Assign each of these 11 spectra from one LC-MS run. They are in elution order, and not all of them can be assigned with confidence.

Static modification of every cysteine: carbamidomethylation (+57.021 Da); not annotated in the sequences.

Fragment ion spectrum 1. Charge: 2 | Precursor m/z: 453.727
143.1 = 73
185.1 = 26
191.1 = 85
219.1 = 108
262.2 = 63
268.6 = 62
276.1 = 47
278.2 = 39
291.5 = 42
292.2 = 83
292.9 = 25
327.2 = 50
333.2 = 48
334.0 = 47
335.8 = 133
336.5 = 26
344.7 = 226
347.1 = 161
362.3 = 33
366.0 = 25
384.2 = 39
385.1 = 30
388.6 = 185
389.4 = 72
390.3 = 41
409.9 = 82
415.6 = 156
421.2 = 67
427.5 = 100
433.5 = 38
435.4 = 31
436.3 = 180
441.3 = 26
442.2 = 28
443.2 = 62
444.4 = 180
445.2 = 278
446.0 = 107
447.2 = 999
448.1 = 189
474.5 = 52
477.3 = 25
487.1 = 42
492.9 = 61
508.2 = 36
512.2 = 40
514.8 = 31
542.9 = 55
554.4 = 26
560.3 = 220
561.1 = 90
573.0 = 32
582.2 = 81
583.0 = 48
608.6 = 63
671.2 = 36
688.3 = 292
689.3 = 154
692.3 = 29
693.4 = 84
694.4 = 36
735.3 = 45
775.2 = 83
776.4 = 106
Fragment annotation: 191.1 a2, 219.1 b2, 276.1 y2, 344.7 y6++, 347.1 b3, 443.2 b4-H2O, 560.3 y5, 561.1 y5 isotope, 688.3 y6, 689.3 y6 isotope, 775.2 y7
Peptide call: MSQNGITR
Posterior probability: 0.85
Runners-up: another sequence or form 0.15
Calculated mass: 905.4389 Da
Share of listed intensity explained: 25%
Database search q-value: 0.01
Observed mass: 905.439 Da

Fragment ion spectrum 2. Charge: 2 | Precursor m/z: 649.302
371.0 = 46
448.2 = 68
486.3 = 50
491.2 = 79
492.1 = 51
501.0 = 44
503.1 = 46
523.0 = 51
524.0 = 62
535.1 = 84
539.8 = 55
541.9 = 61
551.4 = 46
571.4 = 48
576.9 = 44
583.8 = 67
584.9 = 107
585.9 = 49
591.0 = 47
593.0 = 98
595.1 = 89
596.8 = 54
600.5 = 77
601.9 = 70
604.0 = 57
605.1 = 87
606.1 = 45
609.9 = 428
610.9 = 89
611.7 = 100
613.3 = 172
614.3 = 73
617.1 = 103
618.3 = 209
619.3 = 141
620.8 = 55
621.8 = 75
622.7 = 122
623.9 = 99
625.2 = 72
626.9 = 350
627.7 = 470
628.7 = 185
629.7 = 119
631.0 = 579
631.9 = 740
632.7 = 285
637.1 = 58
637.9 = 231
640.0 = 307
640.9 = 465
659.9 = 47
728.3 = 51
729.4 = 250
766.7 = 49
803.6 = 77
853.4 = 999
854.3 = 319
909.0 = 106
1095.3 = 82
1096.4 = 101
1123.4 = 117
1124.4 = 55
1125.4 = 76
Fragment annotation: nothing assigned
Peptide call: unassigned
Observed mass: 1296.589 Da

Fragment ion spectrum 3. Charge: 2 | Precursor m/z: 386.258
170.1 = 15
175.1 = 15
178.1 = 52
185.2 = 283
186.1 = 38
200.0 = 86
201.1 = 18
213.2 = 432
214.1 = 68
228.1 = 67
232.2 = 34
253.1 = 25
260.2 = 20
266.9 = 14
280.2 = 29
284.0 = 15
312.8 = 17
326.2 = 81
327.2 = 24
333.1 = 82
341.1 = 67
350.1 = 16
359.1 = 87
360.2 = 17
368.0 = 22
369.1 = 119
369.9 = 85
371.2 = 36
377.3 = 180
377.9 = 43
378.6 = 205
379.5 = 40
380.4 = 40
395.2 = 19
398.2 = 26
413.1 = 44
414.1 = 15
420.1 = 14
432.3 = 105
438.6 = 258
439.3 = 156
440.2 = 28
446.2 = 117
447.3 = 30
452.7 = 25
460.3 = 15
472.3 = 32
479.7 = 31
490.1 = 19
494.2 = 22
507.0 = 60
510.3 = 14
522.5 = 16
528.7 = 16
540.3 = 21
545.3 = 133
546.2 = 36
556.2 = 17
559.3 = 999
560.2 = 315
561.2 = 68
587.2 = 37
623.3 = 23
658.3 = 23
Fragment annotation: 185.2 a2, 213.2 b2, 232.2 y2, 326.2 b3, 333.1 y3, 377.3 precursor-H2O++, 439.3 b4, 440.2 b4 isotope, 446.2 y4, 447.3 y4 isotope, 540.3 b5, 559.3 y5, 560.2 y5 isotope, 658.3 y6
Peptide call: IVLLTGR
Posterior probability: 0.85
Runners-up: another sequence or form 0.15
Calculated mass: 770.5014 Da
Share of listed intensity explained: 54%
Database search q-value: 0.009
Observed mass: 770.501 Da

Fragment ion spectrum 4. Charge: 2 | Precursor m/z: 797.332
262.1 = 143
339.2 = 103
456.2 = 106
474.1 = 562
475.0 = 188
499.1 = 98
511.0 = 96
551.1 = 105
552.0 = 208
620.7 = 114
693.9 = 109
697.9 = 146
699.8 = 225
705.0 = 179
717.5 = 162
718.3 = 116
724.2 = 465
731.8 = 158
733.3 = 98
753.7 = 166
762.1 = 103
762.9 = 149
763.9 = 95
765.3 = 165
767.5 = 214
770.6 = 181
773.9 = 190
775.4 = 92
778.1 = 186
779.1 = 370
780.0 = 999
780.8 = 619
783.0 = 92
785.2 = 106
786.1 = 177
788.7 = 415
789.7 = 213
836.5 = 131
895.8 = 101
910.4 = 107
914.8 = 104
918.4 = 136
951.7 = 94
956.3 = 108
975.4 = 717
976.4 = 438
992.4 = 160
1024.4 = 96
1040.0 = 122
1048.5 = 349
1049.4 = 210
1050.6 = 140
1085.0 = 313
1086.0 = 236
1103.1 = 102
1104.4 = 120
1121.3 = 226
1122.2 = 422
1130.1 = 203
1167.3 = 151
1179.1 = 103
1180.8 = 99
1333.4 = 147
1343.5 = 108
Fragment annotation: nothing assigned
Peptide call: unassigned
Observed mass: 1592.649 Da

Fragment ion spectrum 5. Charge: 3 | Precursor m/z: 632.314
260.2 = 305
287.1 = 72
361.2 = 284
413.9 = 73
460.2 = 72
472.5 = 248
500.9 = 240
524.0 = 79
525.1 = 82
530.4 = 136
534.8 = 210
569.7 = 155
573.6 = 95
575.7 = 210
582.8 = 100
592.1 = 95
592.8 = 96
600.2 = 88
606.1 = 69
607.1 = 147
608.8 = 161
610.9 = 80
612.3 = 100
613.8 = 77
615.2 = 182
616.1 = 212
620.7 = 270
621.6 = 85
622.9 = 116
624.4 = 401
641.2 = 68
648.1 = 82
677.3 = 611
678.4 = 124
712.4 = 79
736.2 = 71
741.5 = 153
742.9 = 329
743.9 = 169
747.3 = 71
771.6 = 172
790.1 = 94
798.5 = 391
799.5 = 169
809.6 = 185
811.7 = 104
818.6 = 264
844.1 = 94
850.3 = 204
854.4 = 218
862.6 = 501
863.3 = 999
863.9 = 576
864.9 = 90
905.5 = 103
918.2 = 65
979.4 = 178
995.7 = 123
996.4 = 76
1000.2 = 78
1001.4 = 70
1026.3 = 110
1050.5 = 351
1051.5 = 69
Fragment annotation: 260.2 y2, 472.5 y4, 534.8 y8++, 575.7 y14+++, 592.8 y9++, 608.8 y15+++, 641.2 b6, 677.3 y11++, 741.5 y12++, 798.5 y13++, 818.6 b14++, 863.3 y14++
Peptide call: AVENQVADNYYRPDLK
Posterior probability: 0.98
Calculated mass: 1893.9221 Da
Share of listed intensity explained: 32%
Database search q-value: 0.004
Observed mass: 1893.920 Da

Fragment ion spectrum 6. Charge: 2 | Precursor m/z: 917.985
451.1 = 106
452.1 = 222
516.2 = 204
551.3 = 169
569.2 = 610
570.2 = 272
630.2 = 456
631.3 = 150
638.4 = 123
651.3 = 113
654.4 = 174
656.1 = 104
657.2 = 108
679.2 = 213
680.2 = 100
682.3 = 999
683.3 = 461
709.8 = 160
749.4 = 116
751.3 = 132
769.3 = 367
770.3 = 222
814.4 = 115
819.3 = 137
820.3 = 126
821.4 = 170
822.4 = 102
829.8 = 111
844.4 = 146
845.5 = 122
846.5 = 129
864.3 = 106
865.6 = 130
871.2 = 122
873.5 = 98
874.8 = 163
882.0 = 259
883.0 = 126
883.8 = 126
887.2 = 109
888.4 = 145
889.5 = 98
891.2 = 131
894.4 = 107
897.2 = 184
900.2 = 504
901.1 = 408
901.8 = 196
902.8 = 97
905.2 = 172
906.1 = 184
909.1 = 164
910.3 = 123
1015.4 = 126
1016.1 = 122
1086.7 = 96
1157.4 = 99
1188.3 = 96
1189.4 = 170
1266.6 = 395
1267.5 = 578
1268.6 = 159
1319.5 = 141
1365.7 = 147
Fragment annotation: 452.1 b5-H2O, 516.2 y5, 551.3 b6-H2O, 569.2 b6, 570.2 b6 isotope, 679.2 y6, 680.2 y6 isotope, 888.4 y8-NH3, 889.5 y8-NH3 isotope, 909.1 precursor-H2O++, 1266.6 y11, 1365.7 y12
Peptide call: SGPVEVPYTLLYPNASK
Posterior probability: 0.45
Runners-up: another sequence or form 0.55
Observed mass: 1833.955 Da

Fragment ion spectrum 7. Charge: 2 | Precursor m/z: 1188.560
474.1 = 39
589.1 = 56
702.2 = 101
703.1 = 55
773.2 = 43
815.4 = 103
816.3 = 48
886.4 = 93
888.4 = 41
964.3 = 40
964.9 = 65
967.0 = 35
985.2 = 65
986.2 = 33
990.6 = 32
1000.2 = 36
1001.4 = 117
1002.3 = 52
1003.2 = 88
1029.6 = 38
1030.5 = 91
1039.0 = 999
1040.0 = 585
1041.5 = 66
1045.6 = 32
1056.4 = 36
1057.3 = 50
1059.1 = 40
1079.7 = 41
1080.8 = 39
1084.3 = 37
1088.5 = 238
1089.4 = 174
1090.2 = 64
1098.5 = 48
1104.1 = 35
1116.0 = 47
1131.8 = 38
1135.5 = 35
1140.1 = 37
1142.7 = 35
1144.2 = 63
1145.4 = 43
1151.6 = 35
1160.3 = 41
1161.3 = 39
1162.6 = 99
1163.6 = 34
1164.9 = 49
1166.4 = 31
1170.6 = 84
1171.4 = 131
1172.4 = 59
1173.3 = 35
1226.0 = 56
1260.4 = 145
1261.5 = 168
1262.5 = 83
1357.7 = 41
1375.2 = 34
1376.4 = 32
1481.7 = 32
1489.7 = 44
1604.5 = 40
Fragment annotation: nothing assigned
Peptide call: unidentified
Observed mass: 2375.105 Da

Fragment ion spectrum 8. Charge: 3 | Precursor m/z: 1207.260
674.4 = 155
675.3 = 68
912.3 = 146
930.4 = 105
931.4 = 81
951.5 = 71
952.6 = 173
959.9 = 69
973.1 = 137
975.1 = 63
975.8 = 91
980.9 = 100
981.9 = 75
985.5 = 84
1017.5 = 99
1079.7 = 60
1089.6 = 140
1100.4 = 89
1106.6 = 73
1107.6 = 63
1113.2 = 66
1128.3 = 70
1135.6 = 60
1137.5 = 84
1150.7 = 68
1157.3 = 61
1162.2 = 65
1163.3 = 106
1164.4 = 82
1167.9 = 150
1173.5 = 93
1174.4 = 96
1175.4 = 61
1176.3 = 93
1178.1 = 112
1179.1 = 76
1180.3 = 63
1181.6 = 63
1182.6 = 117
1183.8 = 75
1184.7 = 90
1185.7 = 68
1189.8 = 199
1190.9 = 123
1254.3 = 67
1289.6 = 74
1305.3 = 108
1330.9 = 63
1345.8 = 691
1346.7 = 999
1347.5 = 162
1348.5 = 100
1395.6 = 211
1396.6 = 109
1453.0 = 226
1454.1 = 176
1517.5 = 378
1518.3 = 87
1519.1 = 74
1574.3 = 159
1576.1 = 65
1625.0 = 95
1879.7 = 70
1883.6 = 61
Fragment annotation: 674.4 y12++, 912.3 b9-H2O, 930.4 b9, 952.6 y17++, 1137.5 b21++, 1174.4 b11, 1175.4 b11 isotope, 1345.8 y24++, 1395.6 y25++, 1453.0 y26++, 1517.5 y27++
Peptide call: DSVATLEDVPFVDNDVTLDKVPPVGQSLYDESR
Posterior probability: 0.90
Calculated mass: 3618.7577 Da
Share of listed intensity explained: 29%
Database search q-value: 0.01
Observed mass: 3618.758 Da

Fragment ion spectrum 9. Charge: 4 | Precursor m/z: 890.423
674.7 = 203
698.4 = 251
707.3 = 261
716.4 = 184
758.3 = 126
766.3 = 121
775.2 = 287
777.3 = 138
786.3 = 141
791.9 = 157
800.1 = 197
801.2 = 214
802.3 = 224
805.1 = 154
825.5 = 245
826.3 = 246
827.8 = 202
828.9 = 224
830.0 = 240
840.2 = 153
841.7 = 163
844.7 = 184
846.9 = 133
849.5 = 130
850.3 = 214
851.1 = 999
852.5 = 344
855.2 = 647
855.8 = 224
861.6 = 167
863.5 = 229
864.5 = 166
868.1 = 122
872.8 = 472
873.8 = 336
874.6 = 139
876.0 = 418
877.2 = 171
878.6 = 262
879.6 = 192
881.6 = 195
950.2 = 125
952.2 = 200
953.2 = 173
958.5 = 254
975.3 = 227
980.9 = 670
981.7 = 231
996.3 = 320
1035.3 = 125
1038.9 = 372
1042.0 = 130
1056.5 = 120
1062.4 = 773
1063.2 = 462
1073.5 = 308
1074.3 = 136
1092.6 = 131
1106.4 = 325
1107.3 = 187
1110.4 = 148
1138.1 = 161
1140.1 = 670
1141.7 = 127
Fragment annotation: nothing assigned
Peptide call: not identified
Observed mass: 3557.663 Da

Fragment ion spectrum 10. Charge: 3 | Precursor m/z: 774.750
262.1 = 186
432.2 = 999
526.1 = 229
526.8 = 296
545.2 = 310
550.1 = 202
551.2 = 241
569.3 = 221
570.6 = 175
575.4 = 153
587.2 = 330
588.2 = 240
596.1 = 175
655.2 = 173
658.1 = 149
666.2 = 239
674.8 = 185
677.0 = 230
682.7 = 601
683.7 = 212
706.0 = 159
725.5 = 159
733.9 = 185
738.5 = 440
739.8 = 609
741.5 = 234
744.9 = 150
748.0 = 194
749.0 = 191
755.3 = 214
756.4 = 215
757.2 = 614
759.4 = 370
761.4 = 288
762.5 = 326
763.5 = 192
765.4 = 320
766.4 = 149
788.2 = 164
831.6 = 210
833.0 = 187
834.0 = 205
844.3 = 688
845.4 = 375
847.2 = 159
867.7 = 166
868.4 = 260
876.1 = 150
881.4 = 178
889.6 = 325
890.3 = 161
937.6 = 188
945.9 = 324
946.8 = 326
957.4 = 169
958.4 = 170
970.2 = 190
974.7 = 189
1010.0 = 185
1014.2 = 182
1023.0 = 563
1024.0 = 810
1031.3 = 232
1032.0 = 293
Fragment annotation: 262.1 y2, 432.2 y4, 545.2 y5, 587.2 b5, 738.5 y13++, 739.8 b12++, 759.4 b13-H2O++, 833.0 b14++, 844.3 y8, 845.4 y8 isotope, 847.2 b7, 868.4 y15++, 889.6 b15++, 945.9 b16++, 957.4 y9, 974.7 b17++, 1031.3 b18++
Peptide call: VDDKEFLYLNQLGEILGLSR
Posterior probability: 0.98
Calculated mass: 2321.2267 Da
Share of listed intensity explained: 35%
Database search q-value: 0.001
Observed mass: 2321.228 Da

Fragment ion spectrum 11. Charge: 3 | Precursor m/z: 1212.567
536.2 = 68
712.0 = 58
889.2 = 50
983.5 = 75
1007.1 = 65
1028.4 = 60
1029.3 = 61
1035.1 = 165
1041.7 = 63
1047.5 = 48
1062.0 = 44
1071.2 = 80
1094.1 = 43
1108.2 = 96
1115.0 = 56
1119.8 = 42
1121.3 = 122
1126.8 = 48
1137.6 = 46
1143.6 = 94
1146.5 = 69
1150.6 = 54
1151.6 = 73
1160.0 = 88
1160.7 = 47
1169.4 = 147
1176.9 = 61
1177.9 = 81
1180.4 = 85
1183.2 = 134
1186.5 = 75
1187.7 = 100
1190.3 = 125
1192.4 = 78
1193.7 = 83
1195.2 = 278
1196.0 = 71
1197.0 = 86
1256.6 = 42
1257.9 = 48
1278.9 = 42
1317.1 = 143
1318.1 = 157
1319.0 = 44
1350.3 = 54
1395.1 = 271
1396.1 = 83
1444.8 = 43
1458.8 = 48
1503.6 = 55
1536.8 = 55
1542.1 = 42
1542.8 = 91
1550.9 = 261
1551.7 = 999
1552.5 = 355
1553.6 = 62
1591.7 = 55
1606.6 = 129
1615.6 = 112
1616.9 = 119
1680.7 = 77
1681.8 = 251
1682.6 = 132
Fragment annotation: 1121.3 y30+++, 1256.6 y10, 1317.1 y23++, 1395.1 y25++, 1550.9 b28++ or y28++, 1615.6 y29++ or b29++
Peptide call: FQMEPNTGVTFDDVAGVDEAKQDFMEVVEFLK
Posterior probability: 0.65
Runners-up: another sequence or form 0.35
Observed mass: 3634.679 Da

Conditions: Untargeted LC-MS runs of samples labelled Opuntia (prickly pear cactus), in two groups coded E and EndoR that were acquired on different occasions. Digestion of the proteins employed trypsin. Fragmentation was done with CID. MS2 resolution: low (0.5 m/z tolerance).